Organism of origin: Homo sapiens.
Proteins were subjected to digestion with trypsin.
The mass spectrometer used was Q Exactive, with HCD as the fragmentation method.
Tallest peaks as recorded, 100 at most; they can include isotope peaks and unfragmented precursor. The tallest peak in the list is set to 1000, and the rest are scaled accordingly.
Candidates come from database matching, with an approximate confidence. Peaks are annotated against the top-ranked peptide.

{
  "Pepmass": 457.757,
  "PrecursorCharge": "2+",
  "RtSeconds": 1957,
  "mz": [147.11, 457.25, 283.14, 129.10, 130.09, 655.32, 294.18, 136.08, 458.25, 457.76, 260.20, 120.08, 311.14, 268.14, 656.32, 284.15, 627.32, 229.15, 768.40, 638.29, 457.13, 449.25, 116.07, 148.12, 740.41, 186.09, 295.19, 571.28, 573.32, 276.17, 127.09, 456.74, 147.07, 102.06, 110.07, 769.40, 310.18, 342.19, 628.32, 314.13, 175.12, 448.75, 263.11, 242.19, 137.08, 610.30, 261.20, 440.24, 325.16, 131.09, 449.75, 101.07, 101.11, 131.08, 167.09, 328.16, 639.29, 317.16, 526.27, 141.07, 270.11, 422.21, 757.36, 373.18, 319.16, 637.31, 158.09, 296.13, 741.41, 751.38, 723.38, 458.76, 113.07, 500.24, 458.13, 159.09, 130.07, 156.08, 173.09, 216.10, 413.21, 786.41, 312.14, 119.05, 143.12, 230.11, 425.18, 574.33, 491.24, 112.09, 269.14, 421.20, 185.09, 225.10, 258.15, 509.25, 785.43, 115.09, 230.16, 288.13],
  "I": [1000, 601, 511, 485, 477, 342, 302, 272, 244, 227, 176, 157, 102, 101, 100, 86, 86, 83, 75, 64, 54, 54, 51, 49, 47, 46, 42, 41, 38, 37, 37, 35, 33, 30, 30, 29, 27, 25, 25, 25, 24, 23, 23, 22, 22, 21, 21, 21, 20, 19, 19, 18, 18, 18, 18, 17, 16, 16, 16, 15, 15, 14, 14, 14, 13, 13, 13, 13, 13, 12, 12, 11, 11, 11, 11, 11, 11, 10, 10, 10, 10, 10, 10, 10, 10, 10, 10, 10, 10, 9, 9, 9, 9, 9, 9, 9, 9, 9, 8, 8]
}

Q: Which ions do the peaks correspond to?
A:
| m/z | ion |
|---|---|
| 147.11 | y1 |
| 260.20 | y2 |
| 573.32 | y5 |
| 186.09 | b1 |
| 342.19 | b2 |
| 526.27 | b4 |
| 655.32 | b5 |
| 328.16 | b5(2+) |
| 768.40 | b6 |
| 129.10 | y1-H2O |
| 130.09 | y1-NH3 |
| 242.19 | y2-H2O |
| 325.16 | b2-NH3 |
| 509.25 | b4-NH3 |
| 637.31 | b5-H2O |
| 638.29 | b5-NH3 |
| 319.16 | b5-H2O(2+) |
| 751.38 | b6-NH3 |
| 158.09 | a1 |
| 627.32 | a5 |
| 740.41 | a6 |
| 448.75 | precursor-H2O(2+) |
| 449.25 | precursor-NH3(2+) |
| 457.76 | precursor(2+) |
| 185.09 | int(PS) |
| 296.13 | int(PSE-H2O) |
| 314.13 | int(PSE) |
| 101.07 | immonium Q |
| 101.11 | immonium K |
| 102.06 | immonium E |
| 112.09 | immonium R-NH3 |
| 131.09 | y1-NH3 M+1 |
| 148.12 | y1 M+1 |
| 261.20 | y2 M+1 |
| 449.75 | precursor-NH3(2+) M+1 |
| 458.25 | precursor(2+) M+1 |
| 458.76 | precursor(2+) M+2 |
| 574.33 | y5 M+1 |
| 628.32 | a5 M+1 |
| 639.29 | b5-NH3 M+1 |
| 656.32 | b5 M+1 |
| 741.41 | a6 M+1 |
| 769.40 | b6 M+1 |

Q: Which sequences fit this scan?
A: [Carbamidomethyl]-QRPSEIK, 85%; or other, 15%

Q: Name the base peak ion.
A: Peak m/z 147.11 -> y1: the last residue (K), charge 1+.

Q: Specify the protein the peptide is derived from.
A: Keratin, type I cytoskeletal 16 (KRT16, P08779), residues 156 to 162.